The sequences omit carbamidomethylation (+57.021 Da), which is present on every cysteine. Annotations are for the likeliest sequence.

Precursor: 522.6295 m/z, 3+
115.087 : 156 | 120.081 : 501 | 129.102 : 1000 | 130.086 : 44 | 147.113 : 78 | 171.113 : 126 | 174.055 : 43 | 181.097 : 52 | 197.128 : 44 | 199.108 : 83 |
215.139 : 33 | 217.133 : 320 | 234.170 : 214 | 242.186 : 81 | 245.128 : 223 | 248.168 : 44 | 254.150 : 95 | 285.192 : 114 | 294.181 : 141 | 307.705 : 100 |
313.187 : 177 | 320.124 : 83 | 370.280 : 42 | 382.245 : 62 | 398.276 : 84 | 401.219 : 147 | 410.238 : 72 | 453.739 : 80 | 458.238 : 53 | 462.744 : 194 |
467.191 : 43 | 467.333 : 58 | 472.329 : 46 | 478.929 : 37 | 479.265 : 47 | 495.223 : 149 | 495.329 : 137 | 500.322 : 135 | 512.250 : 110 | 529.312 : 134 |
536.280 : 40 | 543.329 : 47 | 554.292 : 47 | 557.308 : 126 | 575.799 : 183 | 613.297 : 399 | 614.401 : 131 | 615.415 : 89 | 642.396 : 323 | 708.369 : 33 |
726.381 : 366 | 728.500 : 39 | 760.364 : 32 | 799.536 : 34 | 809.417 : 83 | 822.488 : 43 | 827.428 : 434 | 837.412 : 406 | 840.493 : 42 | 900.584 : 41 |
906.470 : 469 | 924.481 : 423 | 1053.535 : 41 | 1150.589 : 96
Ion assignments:
147.113: y1 +K
294.181: y2 +F
512.250: y3 +W[+31.9898]
613.297: y4 +T
726.381: y5 +L
827.428: y6 +T
924.481: y7 +P
462.744: y7(2+)
536.280: y8(2+) +F
242.186: b2 +IK
398.276: b4 +GV
495.329: b5 +P
248.168: b5(2+)
642.396: b6 +F
840.493: b8 +PT
129.102: y1-18
130.086: y1-17
495.223: y3-17
708.369: y5-18
809.417: y6-18
906.470: y7-18
453.739: y7-18(2+)
1053.535: y8-18
1150.589: y9-18
575.799: y9-18(2+)
313.187: b6-17(2+)
822.488: b8-18
370.280: a4
467.333: a5
614.401: a6
171.113: int. PT-28
181.097: int. PT-18
197.128: int. VP
199.108: int. PT
215.139: int. TL
217.133: int. PF-28
245.128: int. PF
254.150: int. GVP
285.192: int. KGV
320.124: int. TW[+31.9898]
382.245: int. KGVP
401.219: int. GVPF
467.191: int. TW[+31.9898]F
120.081: imm F
Possible identities:
  IKGVPFPTLTW[+31.9898]FK [90%]
Elemental formula: C78H116N16O18
Mass error: +0.8 ppm
Share of listed intensity explained: 80%
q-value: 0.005
Protein's organism: Homo sapiens
Neutral mass: 1564.867 Da
Residues whose order the peaks leave open: I1-K2, G3-V4

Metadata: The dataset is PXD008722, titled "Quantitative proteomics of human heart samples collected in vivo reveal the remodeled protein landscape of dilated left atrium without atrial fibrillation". organism=Homo sapiens. Conditions of this sample: material: right atrium biopsy; clinical group: mitral valve regurgitation; fraction: 8. The digest was prepared with trypsin. The mass spectrometer used was Q Exactive, with HCD as the fragmentation method.